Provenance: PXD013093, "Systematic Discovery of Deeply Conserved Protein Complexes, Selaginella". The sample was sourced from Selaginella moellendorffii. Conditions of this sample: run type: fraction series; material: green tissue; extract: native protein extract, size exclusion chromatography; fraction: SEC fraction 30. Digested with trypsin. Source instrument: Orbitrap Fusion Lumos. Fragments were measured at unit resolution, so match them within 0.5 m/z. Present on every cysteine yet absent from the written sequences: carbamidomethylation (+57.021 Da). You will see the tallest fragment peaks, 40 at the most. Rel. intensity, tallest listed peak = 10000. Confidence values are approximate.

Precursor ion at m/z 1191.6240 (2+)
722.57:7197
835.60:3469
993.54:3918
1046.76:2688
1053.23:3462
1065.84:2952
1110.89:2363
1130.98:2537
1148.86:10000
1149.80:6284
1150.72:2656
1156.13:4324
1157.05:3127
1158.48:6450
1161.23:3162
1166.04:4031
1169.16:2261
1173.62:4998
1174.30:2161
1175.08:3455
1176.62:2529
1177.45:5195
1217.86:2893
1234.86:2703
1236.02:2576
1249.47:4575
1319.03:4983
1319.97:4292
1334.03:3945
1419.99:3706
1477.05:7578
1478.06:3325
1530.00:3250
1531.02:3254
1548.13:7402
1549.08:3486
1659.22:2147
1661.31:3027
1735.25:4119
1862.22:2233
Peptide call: FLFLGAGEAGTGIAEIIAM(ox)EISR, probability 90%
Elemental formula: C107H172N26O33S | Theoretical neutral mass: 2381.2301 Da | Precursor mass error: +1.4 ppm | Explained intensity: 52% | Bond coverage: 7 of 22 | Measured neutral mass: 2381.233 Da | Residues whose order the peaks leave open: F1-L4, G5-E8, G12-I13, A14-I17, A18-R23
Peak annotations:
722.57:7197 "y6"
835.60:3469 "y7 or b8"
993.54:3918 "unassigned"
1046.76:2688 "b11-H2O"
1053.23:3462 "unassigned"
1065.84:2952 "unassigned"
1110.89:2363 "unassigned"
1130.98:2537 "y10-H2O"
1148.86:10000 "y10"
1149.80:6284 "y10 iso1"
1150.72:2656 "unassigned"
1156.13:4324 "unassigned"
1157.05:3127 "unassigned"
1158.48:6450 "unassigned"
1161.23:3162 "unassigned"
1166.04:4031 "unassigned"
1169.16:2261 "unassigned"
1173.62:4998 "unassigned"
1174.30:2161 "unassigned"
1175.08:3455 "unassigned"
1176.62:2529 "unassigned"
1177.45:5195 "unassigned"
1217.86:2893 "b13-NH3"
1234.86:2703 "b13"
1236.02:2576 "b13 iso1"
1249.47:4575 "unassigned"
1319.03:4983 "y12"
1319.97:4292 "y12 iso1"
1334.03:3945 "unassigned"
1419.99:3706 "y13"
1477.05:7578 "y14"
1478.06:3325 "y14 iso1"
1530.00:3250 "unassigned"
1531.02:3254 "unassigned"
1548.13:7402 "y15"
1549.08:3486 "y15 iso1"
1659.22:2147 "y16-H2O"
1661.31:3027 "b17"
1735.25:4119 "unassigned"
1862.22:2233 "y19"